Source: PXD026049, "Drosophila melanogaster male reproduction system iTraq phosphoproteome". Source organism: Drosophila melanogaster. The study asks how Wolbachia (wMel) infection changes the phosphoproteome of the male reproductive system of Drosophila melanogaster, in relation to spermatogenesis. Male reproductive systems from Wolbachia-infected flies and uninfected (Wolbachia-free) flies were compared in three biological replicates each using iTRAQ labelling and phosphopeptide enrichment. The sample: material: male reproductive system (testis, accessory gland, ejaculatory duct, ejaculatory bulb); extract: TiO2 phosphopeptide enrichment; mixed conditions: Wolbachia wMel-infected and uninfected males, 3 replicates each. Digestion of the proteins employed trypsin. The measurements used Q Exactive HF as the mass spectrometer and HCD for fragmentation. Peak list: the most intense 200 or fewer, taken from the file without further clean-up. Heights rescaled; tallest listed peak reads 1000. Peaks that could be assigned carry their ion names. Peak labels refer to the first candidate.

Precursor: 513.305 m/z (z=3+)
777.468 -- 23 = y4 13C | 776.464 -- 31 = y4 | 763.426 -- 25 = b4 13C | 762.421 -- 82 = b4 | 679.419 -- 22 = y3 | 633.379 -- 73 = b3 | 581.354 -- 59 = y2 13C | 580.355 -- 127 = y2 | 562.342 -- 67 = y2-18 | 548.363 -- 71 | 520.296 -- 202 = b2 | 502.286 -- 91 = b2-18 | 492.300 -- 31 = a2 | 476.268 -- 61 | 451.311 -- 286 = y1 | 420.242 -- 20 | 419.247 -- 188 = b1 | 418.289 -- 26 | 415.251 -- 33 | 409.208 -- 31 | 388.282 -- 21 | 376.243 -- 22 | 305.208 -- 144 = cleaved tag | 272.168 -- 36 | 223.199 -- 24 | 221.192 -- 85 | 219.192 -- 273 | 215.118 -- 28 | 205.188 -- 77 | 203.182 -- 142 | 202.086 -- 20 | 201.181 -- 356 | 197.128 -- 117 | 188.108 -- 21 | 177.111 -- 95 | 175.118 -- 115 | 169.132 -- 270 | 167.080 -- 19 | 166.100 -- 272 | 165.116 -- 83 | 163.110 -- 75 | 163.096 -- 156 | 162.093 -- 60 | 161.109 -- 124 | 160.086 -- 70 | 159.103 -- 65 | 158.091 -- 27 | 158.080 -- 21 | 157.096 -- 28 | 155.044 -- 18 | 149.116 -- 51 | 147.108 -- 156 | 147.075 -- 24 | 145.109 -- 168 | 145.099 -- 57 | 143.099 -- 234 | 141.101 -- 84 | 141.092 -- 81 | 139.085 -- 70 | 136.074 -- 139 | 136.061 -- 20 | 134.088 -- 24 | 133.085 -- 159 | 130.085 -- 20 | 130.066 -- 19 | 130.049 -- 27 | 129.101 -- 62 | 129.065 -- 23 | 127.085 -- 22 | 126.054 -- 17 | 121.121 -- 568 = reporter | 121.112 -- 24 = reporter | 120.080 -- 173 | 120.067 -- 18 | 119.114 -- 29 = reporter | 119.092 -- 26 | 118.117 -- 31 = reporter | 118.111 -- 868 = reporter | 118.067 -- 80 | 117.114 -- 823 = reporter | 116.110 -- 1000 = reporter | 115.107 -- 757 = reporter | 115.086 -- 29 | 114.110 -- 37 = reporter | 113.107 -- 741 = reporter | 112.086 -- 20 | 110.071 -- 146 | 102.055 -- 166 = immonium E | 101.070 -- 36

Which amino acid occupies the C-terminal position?
The residue is lysine (K).

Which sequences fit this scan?
[+304.2054]-NTLEPVEK[+304.2054] (0.99)

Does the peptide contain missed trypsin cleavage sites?
No site was missed.

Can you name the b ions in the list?
b1, b2, b3 and b4.